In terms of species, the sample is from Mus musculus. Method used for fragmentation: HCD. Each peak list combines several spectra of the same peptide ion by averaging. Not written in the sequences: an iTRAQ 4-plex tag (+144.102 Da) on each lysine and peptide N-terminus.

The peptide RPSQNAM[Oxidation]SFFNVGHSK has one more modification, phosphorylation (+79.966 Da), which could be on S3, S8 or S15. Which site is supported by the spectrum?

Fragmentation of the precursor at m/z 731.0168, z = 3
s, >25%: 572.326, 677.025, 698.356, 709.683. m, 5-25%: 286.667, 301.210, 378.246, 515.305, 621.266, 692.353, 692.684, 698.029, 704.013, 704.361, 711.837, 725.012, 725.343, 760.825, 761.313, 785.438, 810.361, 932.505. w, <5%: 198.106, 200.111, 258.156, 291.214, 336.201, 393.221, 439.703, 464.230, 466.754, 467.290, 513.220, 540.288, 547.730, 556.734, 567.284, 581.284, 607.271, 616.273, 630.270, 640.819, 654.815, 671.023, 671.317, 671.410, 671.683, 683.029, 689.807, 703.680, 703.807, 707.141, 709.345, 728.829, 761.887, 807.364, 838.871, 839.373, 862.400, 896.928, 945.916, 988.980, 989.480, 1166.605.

Answer: S3 (RPS[Phospho]QNAM[Oxidation]SFFNVGHSK). The assignment to S3 agrees with b(6)^2+ at 439.703, b(7)^2+ at 513.220 and y(9) at 1166.605, while the assignment to S8 does not. A fit to y(2) at 378.246, y(4) at 572.326 and b(11)^2+ at 760.825 is obtained with S3 and not with S15.

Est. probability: 0.99
Peaks accounted for: [(698.356, "parent-98^3+"), (709.683, "parent-64^3+"), (572.326, "y(4)"), (725.343, "parent-17^3+"), (378.246, "y(2)"), (760.825, "b(11)^2+"), (785.438, "y(6)"), (725.012, "parent-18^3+"), (621.266, "b(9)-18^2+"), (515.305, "y(3)"), (932.505, "y(7)"), (711.837, "b(11)-98^2+"), (810.361, "b(12)^2+"), (301.210, "b(1)"), (286.667, "y(4)^2+"), (258.156, "y(3)^2+"), (547.730, "b(8)-18^2+"), (466.754, "y(7)^2+"), (896.928, "y(15)-98^2+"), (513.220, "b(7)^2+"), (393.221, "y(6)^2+"), (439.703, "b(6)^2+"), (336.201, "y(5)^2+"), (291.214, "y(1)"), (703.807, "b(10)^2+"), (945.916, "y(15)^2+"), (839.373, "b(13)^2+ isotope"), (581.284, "b(9)-98^2+"), (464.230, "b(7)-98^2+"), (1166.605, "y(9)"), (556.734, "b(8)^2+"), (654.815, "b(10)-98^2+"), (630.270, "b(9)^2+"), (540.288, "y(8)^2+"), (838.871, "b(13)^2+"), (807.364, "b(5)")]